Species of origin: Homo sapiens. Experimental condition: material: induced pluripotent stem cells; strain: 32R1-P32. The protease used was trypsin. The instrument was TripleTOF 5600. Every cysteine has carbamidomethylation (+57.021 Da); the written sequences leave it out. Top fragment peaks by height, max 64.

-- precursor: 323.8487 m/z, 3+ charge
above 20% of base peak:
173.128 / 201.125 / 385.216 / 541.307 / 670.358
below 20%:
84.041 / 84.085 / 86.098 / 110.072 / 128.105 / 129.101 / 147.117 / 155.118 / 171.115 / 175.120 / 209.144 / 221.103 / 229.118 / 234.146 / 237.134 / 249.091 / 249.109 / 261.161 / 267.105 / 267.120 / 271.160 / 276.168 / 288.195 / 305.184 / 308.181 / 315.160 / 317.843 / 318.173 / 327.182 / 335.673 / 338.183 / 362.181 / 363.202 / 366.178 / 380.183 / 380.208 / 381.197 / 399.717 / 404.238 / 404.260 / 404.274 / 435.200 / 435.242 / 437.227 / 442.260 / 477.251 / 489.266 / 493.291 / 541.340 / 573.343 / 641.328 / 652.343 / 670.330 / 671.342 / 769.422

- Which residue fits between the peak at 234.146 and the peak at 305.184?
  The interval measures 71.038 and matches alanine (A), residue mass 71.037.

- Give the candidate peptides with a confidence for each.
  SIVEHVASK (confidence 99%)

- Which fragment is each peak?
    86.098 immonium L/I
  110.072 immonium H
  147.117 y1
  171.115 internal VA
  173.128 a2
  201.125 b2
  229.118 internal VE
  234.146 y2
  237.134 internal HV
  271.160 y5(2+)
  305.184 y3
  318.173 parent-NH3(3+)
  366.178 internal VEH
  385.216 y7(2+)
  541.307 y5
  652.343 y6-H2O
  670.358 y6
  769.422 y7

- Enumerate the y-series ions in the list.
  y1, y2, y3, y5, y6 and y7.

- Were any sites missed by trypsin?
  There are none.

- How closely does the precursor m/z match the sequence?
  Calculated m/z: 323.8503; error: -5.0 ppm.

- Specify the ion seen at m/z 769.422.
  Peak at m/z 769.422, assigned y7: the last 7 residues (VEHVASK), charge 1+.